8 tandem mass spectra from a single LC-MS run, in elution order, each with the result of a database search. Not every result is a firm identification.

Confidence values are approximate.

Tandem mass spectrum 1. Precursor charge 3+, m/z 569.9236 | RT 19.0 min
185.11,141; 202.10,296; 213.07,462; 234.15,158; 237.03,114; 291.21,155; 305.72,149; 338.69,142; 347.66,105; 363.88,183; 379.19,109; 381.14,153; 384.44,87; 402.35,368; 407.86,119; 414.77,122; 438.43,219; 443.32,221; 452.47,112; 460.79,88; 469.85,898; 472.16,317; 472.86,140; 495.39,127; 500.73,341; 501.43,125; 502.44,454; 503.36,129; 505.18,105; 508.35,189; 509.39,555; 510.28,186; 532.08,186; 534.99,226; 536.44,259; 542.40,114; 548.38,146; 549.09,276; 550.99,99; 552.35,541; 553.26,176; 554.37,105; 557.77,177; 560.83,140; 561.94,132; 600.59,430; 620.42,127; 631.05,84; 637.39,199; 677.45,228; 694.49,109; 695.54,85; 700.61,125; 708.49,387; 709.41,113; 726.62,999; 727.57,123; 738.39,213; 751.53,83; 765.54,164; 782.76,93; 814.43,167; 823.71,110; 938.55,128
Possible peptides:
  [Carbamidomethyl]-RHSGDFGADAQGAM[Oxidation]SK (less likely)
  RH[Carbamidomethyl]SGDFGADAQGAM[Oxidation]SK (less likely)
  RHSGD[Carbamidomethyl]FGADAQGAM[Oxidation]SK (less likely)
Precursor neutral mass: 1706.749 Da
What each peak is (first sequence): 234.15 is y2; 305.72 is b5++; 381.14 is y3; 407.86 is b7++; 438.43 is b3; 443.32 is b8++ or b13+++; 452.47 is y4; 495.39 is b4; 500.73 is b9++; 509.39 is y5; 510.28 is y5 isotope; 536.44 is b10++; 600.59 is b11++; 637.39 is y6; 708.49 is y7; 709.41 is y7 isotope; 814.43 is b7

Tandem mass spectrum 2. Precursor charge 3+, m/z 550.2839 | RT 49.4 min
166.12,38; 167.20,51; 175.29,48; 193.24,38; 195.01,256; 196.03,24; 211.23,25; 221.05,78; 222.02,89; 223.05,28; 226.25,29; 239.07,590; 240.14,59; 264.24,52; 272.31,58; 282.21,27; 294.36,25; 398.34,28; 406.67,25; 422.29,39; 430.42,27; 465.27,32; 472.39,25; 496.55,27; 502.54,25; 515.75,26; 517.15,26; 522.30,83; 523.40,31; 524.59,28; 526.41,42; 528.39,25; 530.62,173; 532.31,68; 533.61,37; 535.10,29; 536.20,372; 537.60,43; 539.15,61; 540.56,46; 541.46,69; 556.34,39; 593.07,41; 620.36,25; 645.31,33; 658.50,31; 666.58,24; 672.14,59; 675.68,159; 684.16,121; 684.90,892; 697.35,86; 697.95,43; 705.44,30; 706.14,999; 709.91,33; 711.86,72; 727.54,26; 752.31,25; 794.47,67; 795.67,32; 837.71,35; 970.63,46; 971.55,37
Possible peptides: none found
Precursor neutral mass: 1647.830 Da

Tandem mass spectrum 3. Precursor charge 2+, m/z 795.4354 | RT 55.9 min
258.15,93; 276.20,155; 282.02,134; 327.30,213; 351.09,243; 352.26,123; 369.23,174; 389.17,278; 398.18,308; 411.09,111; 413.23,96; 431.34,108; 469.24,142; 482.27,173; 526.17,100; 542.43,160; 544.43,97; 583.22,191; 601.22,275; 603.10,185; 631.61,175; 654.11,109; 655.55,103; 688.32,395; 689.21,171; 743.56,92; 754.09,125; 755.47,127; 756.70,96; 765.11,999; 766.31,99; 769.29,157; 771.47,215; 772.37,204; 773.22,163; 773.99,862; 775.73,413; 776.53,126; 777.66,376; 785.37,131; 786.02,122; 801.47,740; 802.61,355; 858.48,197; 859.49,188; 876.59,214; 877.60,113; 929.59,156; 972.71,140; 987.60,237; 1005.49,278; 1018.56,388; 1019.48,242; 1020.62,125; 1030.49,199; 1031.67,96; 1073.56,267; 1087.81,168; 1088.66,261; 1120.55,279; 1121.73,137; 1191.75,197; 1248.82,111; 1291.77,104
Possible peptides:
  QVASMTK[Carbamyl]PTTIIEK (more likely than not)
  [Carbamyl]-QVASMTKPTTIIEK (less likely)
Species: Mus musculus
Precursor neutral mass: 1588.856 Da
What each peak is (first sequence): 258.15 is y2-H2O; 276.20 is y2; 282.02 is b3-NH3; 369.23 is b4-NH3; 389.17 is y3; 601.22 is b6-NH3; 603.10 is y10++ or y5; 771.47 is b7-H2O; 801.47 is y7; 802.61 is y7 isotope; 972.71 is y8; 987.60 is b9; 1073.56 is y9; 1088.66 is b10; 1291.77 is y11

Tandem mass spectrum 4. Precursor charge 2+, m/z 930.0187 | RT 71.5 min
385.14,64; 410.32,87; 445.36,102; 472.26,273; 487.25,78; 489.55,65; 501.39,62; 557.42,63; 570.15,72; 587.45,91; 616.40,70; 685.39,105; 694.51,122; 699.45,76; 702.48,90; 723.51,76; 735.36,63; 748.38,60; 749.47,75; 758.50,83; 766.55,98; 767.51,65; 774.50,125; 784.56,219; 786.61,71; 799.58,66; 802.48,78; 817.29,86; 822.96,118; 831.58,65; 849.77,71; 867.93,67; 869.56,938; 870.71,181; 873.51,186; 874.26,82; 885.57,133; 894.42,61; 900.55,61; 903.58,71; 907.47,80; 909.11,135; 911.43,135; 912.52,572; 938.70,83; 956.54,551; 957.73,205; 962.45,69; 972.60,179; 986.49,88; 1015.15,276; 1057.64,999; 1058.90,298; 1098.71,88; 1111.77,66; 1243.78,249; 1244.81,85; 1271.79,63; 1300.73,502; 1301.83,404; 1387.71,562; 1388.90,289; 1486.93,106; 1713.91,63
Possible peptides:
  LTGSLSGWTSPK[Carbamidomethyl]DVILK (about even)
  LTGSLSGWTSPKD[Carbamidomethyl]VILK (less likely)
Precursor neutral mass: 1858.023 Da
What each peak is (first sequence): 472.26 is b5 or y4; 587.45 is y5; 616.40 is b7; 685.39 is y12-H2O++ or b13-H2O++; 694.51 is y12++ or b13++; 802.48 is b8; 822.96 is y15++; 869.56 is y7; 870.71 is y7 isotope; 873.51 is y16++; 903.58 is b9; 956.54 is y8; 957.73 is y8 isotope; 962.45 is a10; 1057.64 is y9; 1243.78 is y10; 1244.81 is y10 isotope; 1300.73 is y11; 1301.83 is y11 isotope; 1387.71 is y12 or b13

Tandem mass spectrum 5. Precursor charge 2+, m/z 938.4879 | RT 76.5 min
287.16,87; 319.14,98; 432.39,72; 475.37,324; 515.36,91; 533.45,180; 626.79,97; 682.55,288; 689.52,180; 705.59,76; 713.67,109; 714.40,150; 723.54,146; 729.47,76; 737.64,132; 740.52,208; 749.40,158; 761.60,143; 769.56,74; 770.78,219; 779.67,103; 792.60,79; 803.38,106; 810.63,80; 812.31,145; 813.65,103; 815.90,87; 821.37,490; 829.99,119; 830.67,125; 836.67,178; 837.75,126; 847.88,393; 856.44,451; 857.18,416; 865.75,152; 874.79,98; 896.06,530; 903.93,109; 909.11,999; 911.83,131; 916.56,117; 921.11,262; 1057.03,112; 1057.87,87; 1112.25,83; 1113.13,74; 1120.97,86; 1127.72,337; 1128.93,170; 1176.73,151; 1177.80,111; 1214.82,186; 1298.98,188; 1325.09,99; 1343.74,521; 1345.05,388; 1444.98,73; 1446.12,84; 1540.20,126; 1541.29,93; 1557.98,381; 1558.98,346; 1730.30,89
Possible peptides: no confident match
Precursor neutral mass: 1874.961 Da

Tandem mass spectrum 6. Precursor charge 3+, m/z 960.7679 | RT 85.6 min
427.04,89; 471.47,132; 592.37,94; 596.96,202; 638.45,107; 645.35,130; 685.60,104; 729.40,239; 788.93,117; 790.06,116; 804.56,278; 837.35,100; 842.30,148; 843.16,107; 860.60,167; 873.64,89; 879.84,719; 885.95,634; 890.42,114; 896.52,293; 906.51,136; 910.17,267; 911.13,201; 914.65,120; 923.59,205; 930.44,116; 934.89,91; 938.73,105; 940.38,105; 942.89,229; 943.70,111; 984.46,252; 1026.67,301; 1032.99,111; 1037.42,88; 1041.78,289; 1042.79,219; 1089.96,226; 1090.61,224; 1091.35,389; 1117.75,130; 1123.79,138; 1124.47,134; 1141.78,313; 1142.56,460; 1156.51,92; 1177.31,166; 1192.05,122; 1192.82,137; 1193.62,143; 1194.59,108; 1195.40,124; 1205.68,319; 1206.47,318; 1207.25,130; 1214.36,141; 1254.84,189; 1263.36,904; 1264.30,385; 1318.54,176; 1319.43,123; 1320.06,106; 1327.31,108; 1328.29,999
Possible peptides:
  LLENGATVDFQ[Deamidated]DRLDC[Carbamidomethyl]TAMHWAC[Carbamidomethyl]R (more likely than not)
  LLEN[Deamidated]GATVDFQDRLDC[Carbamidomethyl]TAMHWAC[Carbamidomethyl]R (less likely)
Species: Mus musculus
Precursor neutral mass: 2879.282 Da
What each peak is (first sequence): 592.37 is y4; 596.96 is y9++; 729.40 is y5; 788.93 is y12++; 804.56 is y20+++; 896.52 is b9-NH3; 984.46 is y15++; 1091.35 is y17++; 1141.78 is y18++; 1205.68 is y20++; 1263.36 is y21++

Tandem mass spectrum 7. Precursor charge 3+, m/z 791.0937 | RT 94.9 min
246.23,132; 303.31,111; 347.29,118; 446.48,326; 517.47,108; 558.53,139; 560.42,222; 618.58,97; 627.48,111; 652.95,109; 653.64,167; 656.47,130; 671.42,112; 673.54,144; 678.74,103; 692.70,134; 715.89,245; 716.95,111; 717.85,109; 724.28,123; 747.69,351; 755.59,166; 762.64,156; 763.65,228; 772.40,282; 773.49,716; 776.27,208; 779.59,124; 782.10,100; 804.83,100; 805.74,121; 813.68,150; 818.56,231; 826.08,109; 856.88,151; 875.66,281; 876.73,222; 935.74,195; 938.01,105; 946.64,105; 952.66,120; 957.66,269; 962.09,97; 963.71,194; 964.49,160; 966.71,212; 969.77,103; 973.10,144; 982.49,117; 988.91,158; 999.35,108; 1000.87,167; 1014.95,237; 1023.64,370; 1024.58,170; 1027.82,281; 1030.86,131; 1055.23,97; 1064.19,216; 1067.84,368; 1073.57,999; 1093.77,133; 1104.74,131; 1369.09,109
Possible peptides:
  ILVDLERLDWD[Carbamidomethyl]KAWDVTVK (about even)
  ILVDLERLDWDKAWD[Carbamidomethyl]VTVK (less likely)
  ILVDLERLDWDK[Carbamidomethyl]AWDVTVK (less likely)
Precursor neutral mass: 2370.259 Da
What each peak is (first sequence): 246.23 is y2; 347.29 is y3; 446.48 is y4; 618.58 is b10-H2O++; 627.48 is b10++; 652.95 is y10++; 747.69 is y6; 818.56 is y7; 935.74 is b8-NH3; 946.64 is y8; 952.66 is b8; 963.71 is b15++; 1023.64 is y16++; 1067.84 is b9

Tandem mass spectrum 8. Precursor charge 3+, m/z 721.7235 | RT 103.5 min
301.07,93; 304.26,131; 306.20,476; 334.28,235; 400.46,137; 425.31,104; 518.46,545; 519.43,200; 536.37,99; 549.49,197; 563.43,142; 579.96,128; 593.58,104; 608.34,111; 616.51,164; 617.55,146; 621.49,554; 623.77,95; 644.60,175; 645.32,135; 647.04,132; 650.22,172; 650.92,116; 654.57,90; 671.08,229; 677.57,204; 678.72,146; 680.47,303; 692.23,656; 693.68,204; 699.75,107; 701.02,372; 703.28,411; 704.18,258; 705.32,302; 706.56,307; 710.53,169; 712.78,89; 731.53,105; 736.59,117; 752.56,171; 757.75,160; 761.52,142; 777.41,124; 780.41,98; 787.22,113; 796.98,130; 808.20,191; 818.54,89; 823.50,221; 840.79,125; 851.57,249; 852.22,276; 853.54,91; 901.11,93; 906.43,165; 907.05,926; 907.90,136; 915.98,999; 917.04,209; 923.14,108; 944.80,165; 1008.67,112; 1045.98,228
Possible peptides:
  [Carbamidomethyl]-LYQSTLLQDGLKDLLEEK (more likely than not)
Precursor neutral mass: 2162.149 Da
What each peak is: 306.20 is a2; 334.28 is b2; 518.46 is y4; 519.43 is y4 isotope; 549.49 is b4; 644.60 is y11++; 701.02 is y12++; 757.75 is y13++; 808.20 is y14++; 823.50 is b14++; 851.57 is y15++; 915.98 is y16++; 944.80 is b16++

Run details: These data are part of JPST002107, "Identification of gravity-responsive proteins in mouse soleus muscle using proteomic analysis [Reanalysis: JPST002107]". Species of origin: Mus musculus. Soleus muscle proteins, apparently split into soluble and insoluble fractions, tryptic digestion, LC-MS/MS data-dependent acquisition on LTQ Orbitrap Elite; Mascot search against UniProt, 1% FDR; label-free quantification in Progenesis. Sample conditions: strain: C57BL/6J; material: soleus muscle; treatment: spaceflight. Protease for the digest: trypsin. The mass spectrometer used for acquisition was LTQ Orbitrap Elite. Low-resolution MS/MS; allow 0.5 m/z on fragment masses.